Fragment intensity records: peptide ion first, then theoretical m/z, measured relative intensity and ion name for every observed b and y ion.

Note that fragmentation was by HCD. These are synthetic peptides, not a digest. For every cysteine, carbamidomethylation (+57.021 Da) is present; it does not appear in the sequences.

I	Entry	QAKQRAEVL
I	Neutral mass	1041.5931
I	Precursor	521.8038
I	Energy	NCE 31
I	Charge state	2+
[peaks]
914.542,23 <y8>;
911.506,7 <b8>;
843.505,100 <y7>;
812.437,21 <b7>;
715.410,67 <y6>;
587.351,25 <y5>;
457.775,13 <y8++>;
456.257,57 <b4>;
422.256,25 <y7++>;
406.722,20 <b7++>;
231.170,35 <y2>;
200.103,9 <b2>;
132.102,31 <y1>
END

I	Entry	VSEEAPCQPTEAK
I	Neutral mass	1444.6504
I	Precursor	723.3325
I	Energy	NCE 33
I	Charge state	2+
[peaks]
1259.557,7 <y11>;
1130.515,10 <y10>;
1001.472,24 <y9>;
930.435,100 <y8>;
833.382,9 <y7>;
673.352,3 <y6>;
545.293,45 <y5>;
516.230,6 <b5>;
501.240,5 <y9++>;
465.721,24 <y8++>;
445.193,9 <b4>;
316.150,5 <b3>;
218.150,8 <y2>;
187.108,11 <b2>;
147.113,7 <y1>
END

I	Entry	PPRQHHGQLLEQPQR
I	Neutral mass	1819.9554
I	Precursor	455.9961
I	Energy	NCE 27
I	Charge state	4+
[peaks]
938.470,1 <b8>;
810.412,1 <b7>;
770.416,1 <y6>;
753.390,3 <b6>;
711.373,9 <b12++>;
657.331,21 <y5>;
647.344,56 <b11++>;
616.331,3 <b5>;
582.823,47 <b10++>;
575.308,2 <y14+++>;
528.289,17 <y4>;
526.281,100 <b9++>;
479.272,1 <b4>;
474.585,1 <b12+++>;
469.739,53 <b8++>;
431.899,4 <b11+++>;
405.710,3 <b7++>;
400.230,97 <y3>;
388.884,1 <b10+++>;
377.199,3 <b6++>;
351.190,6 <b9+++>;
329.169,1 <y5++>;
313.495,8 <b8+++>;
303.178,5 <y2>;
264.648,1 <y4++>;
200.619,16 <y3++>;
175.119,9 <y1>
END

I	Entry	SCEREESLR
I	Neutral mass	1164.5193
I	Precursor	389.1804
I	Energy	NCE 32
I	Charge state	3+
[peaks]
791.299,7 <b6>;
633.320,18 <y5>;
539.751,97 <y8++>;
533.214,3 <b4>;
504.278,17 <y4>;
459.736,100 <y7++>;
396.153,2 <b6++>;
395.214,36 <y6++>;
375.235,35 <y3>;
288.203,18 <y2>;
267.110,2 <b4++>;
248.070,7 <b2>;
175.119,56 <y1>
END

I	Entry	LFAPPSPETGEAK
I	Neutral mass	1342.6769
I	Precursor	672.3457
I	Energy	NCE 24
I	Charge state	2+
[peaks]
1230.600,1 <y12>;
1197.579,1 <b12>;
1126.542,1 <b11>;
1083.532,6 <y11>;
1012.495,17 <y10>;
915.442,13 <y9>;
839.430,1 <b8>;
818.389,1 <y8>;
731.357,2 <y7>;
615.804,1 <y12++>;
613.334,1 <b6>;
542.269,16 <y11++>;
526.302,1 <b5>;
506.751,100 <y10++>;
505.262,1 <y5>;
458.225,2 <y9++>;
429.250,1 <b4>;
409.698,1 <y8++>;
404.214,1 <y4>;
366.182,1 <y7++>;
347.193,1 <y3>;
332.197,7 <b3>;
261.160,13 <b2>;
218.150,2 <y2>;
147.113,1 <y1>
END

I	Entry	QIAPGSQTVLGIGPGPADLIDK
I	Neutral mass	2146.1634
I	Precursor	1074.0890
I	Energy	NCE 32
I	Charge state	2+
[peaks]
1834.991,3 <y19>;
1680.917,1 <y17>;
1473.806,2 <b16>;
1465.826,4 <y15>;
1364.778,10 <y14>;
1265.710,27 <y13>;
1165.658,2 <b12>;
1152.626,42 <y12>;
1095.604,13 <y11>;
1052.573,3 <b11>;
995.552,3 <b10>;
982.520,100 <y10>;
953.518,2 <y20++>;
925.499,44 <y9>;
917.999,7 <y19++>;
882.468,5 <b9>;
828.446,8 <y8>;
783.400,3 <b8>;
771.425,13 <y7>;
682.352,2 <b7>;
603.335,10 <y5>;
488.308,13 <y4>;
467.261,1 <b5>;
375.224,7 <y3>;
313.187,11 <b3>;
262.140,17 <y2>;
242.150,12 <b2>;
147.113,6 <y1>
END

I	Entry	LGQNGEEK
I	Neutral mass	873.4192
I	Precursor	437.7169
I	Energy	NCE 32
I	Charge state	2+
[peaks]
761.342,100 <y7>;
704.321,27 <y6>;
352.664,2 <y6++>;
171.113,16 <b2>;
147.113,2 <y1>
END

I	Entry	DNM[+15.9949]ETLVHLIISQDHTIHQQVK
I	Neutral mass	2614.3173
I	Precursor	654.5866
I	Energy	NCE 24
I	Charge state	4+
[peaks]
830.462,10 <y14++>;
796.090,100 <y20+++>;
773.920,30 <y13++>;
747.078,61 <y19+++>;
717.378,43 <y12++>;
704.064,55 <y18+++>;
670.381,54 <y17+++>;
660.836,13 <y11++>;
617.320,8 <y10++>;
599.664,30 <y15+++>;
377.113,11 <b3>;
230.077,27 <b2>;
147.113,10 <y1>
END

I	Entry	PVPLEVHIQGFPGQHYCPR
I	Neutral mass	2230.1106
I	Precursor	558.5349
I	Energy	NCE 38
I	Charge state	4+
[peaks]
1459.690,6 <y12>;
1346.606,23 <y11>;
1218.547,26 <y10>;
1161.526,7 <y9>;
1014.457,100 <y8>;
917.405,30 <y7>;
912.934,1 <y15++>;
860.383,11 <y6>;
848.412,4 <y14++>;
798.878,13 <y13++>;
732.325,69 <y5>;
730.349,9 <y12++>;
679.004,4 <y17+++>;
673.807,4 <y11++>;
646.653,2 <y16+++>;
609.777,5 <y10++>;
608.958,3 <y15+++>;
595.266,88 <y4>;
581.267,8 <y9++>;
565.944,4 <y14+++>;
536.308,2 <b5>;
532.921,12 <y13+++>;
507.732,80 <y8++>;
487.235,2 <y12+++>;
459.206,10 <y7++>;
432.202,40 <y3>;
430.695,1 <y6++>;
366.666,34 <y5++>;
294.181,1 <b3>;
272.172,26 <y2>;
197.128,53 <b2>;
175.119,15 <y1>
END

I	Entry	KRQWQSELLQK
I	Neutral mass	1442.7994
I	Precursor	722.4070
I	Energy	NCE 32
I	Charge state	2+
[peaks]
1315.712,11 <y10>;
1297.701,36 <b10>;
1169.643,100 <b9>;
1159.611,7 <y9>;
1056.558,71 <b8>;
943.474,61 <b7>;
814.432,8 <b6>;
727.400,27 <b5>;
717.414,13 <y6>;
658.359,35 <y10++>;
649.354,28 <b10++>;
599.341,7 <b4>;
585.325,43 <b9++>;
528.783,62 <b8++>;
501.340,20 <y4>;
472.241,31 <b7++>;
388.255,25 <y3>;
285.203,9 <b2>;
275.171,53 <y2>;
147.113,44 <y1>
END

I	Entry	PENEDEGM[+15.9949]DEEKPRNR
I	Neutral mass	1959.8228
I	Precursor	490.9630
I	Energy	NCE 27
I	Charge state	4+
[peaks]
810.850,2 <y13++>;
771.279,16 <b7>;
746.328,12 <y12++>;
714.258,8 <b6>;
688.815,9 <y11++>;
624.294,60 <y10++>;
621.931,11 <y15+++>;
595.783,29 <y9++>;
585.215,47 <b5>;
578.916,26 <y14+++>;
540.902,2 <y13+++>;
522.265,100 <y8++>;
497.888,7 <y12+++>;
470.188,18 <b4>;
464.752,21 <y7++>;
459.546,12 <y11+++>;
416.531,44 <y10+++>;
400.230,11 <y6++>;
397.524,16 <y9+++>;
348.512,5 <y8+++>;
341.146,8 <b3>;
335.709,11 <y5++>;
310.170,3 <y7+++>;
227.103,12 <b2>
END

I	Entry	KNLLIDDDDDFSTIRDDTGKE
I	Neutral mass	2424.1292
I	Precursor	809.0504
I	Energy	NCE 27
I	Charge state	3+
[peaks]
1157.532,35 <b10>;
1149.024,33 <y20++>;
1139.545,20 <b20++>;
1121.543,18 <y10>;
1092.003,38 <y19++>;
1075.498,43 <b19++>;
1046.987,16 <b18++>;
1042.505,12 <b9>;
1035.461,61 <y18++>;
1034.511,14 <y9>;
996.463,45 <b17++>;
978.919,78 <y17++>;
938.950,10 <b16++>;
922.377,73 <y16++>;
864.863,29 <y15++>;
820.380,21 <y7>;
812.451,8 <b7>;
807.350,22 <y14++>;
803.386,100 <b14++>;
749.836,19 <y13++>;
697.424,12 <b6>;
692.323,19 <y12++>;
634.810,40 <y11++>;
582.397,36 <b5>;
561.275,11 <y10++>;
549.251,17 <y5>;
469.313,37 <b4>;
434.225,58 <y4>;
356.229,21 <b3>;
333.177,17 <y3>;
276.155,21 <y2>;
243.145,13 <b2>;
148.060,49 <y1>
END

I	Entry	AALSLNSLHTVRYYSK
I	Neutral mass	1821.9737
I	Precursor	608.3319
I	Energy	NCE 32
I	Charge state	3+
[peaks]
1053.548,8 <y8>;
916.489,6 <y7>;
876.476,9 <y15++>;
840.957,49 <y14++>;
815.441,3 <y6>;
784.415,100 <y13++>;
740.899,34 <y12++>;
716.373,4 <y5>;
684.357,32 <y11++>;
627.336,10 <y10++>;
583.819,5 <y9++>;
560.271,3 <y4>;
527.277,6 <y8++>;
458.748,2 <y7++>;
397.208,2 <y3>;
343.198,6 <b4>;
256.166,9 <b3>;
234.145,6 <y2>;
199.108,2 <y3++>;
147.113,15 <y1>;
143.081,23 <b2>
END

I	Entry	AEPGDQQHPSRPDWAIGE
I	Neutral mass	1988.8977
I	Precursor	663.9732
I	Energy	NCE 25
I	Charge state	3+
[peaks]
1264.607,1 <y11>;
1127.548,7 <y10>;
921.930,1 <b17++>;
895.416,100 <y16++>;
893.419,5 <b16++>;
846.890,6 <y15++>;
836.877,3 <b15++>;
818.379,2 <y14++>;
801.358,1 <b14++>;
787.362,1 <y7>;
760.866,1 <y13++>;
602.279,1 <b11++>;
575.282,2 <y5>;
564.278,2 <y10++>;
389.203,1 <y4>;
318.166,5 <y3>;
205.082,27 <y2>;
201.087,25 <b2>;
148.060,8 <y1>
END